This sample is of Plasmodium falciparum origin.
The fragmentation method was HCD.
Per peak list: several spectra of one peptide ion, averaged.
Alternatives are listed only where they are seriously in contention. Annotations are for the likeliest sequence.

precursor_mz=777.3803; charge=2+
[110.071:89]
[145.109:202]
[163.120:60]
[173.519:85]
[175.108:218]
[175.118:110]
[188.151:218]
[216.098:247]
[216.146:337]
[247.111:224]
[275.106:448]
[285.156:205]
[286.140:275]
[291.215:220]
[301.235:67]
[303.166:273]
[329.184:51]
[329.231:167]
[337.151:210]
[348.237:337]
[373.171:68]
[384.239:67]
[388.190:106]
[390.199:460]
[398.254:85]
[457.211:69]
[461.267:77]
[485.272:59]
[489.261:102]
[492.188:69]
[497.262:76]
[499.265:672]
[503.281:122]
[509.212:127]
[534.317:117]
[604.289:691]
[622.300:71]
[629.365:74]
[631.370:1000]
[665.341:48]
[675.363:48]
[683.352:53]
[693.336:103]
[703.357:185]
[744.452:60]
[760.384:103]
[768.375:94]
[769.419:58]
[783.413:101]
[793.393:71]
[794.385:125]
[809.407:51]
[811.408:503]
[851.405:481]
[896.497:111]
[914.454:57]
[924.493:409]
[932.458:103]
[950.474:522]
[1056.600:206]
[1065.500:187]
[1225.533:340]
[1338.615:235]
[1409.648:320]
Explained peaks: 175.118 [y1]; 509.212 [y4]; 622.300 [y5]; 693.336 [y6]; 794.385 [y7]; 851.405 [y8]; 950.474 [y9]; 1065.500 [y10]; 1225.533 [y11]; 1338.615 [y12]; 216.146 [b1]; 329.231 [b2]; 489.261 [b3]; 604.289 [b4]; 703.357 [b5]; 760.384 [b6]; 932.458 [b8]; 492.188 [y4-NH3]; 914.454 [b8-H2O]; 188.151 [a1]; 301.235 [a2]; 461.267 [a3]; 675.363 [a5]; 768.375 [precursor-H2O++]; 329.184 [VGTA internal]; 373.171 [DVGT internal]; 145.109 [cleaved tag]
Shortlist:
- (itraq4)-ALC(cam)DVGTAISC(cam)SR - near certain, 99%
Modifications: an iTRAQ 4-plex tag on the N-terminus, carbamidomethylation on C3 and carbamidomethylation on C11
Calculated monoisotopic mass: 1552.7459 Da
Intensity explained: 39%
Bonds covered: 10 of 12
Order not shown by the fragments: S10-S12